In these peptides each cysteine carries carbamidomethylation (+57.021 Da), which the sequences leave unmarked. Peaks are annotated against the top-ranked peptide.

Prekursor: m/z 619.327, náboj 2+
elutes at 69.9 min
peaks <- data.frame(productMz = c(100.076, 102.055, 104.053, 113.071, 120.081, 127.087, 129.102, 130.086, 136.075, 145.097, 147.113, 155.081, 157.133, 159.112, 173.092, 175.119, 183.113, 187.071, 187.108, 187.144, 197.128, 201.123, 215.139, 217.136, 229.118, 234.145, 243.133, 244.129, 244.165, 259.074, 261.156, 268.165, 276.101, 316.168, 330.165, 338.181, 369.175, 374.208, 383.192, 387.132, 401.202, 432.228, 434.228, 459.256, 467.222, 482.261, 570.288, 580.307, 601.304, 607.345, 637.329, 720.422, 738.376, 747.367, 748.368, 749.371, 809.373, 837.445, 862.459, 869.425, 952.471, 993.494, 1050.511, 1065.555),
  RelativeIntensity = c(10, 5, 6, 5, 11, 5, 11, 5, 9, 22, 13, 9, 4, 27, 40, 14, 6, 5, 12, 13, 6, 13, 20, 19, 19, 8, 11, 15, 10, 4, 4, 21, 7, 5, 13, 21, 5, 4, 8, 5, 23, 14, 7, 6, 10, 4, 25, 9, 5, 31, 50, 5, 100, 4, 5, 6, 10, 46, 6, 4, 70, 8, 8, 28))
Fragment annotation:
175.119	y1
338.181	y2
467.222	y3
580.307	y4
637.329	y5
738.376	y6
837.445	y7
952.471	y8
1065.555	y9
173.092	b2
401.202	b4
155.081	b2-H2O
268.165	b3-H2O
383.192	b4-H2O
482.261	b5-H2O
145.097	a2
183.113	int VT-H2O
187.144	int TL-CO
197.128	int TL-H2O
201.123	int VT
215.139	int TL
229.118	int LD
243.133	int IE
330.165	int TLD
102.055	Imm-E
136.075	Imm-Y
ID: ATLDVTGIEYR
Certainty: confident, 99%
Modified residues: none | Elemental formula: C54H88N14O19 | Monoisotopic mass: 1236.6350 Da | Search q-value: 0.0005 | From protein: 1,3-beta-glucan synthase (AXG93_1027s1150, A0A176W1N8) | Position in protein: 465-475 | Residues the ladder does not order: A1-T2

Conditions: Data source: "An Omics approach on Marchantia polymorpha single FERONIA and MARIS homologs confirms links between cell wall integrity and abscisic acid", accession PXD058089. The sample was prepared from Marchantia polymorpha. Enzymatic digestion was performed using trypsin. Spectra were acquired by HCD fragmentation; the instrument was Q Exactive Plus.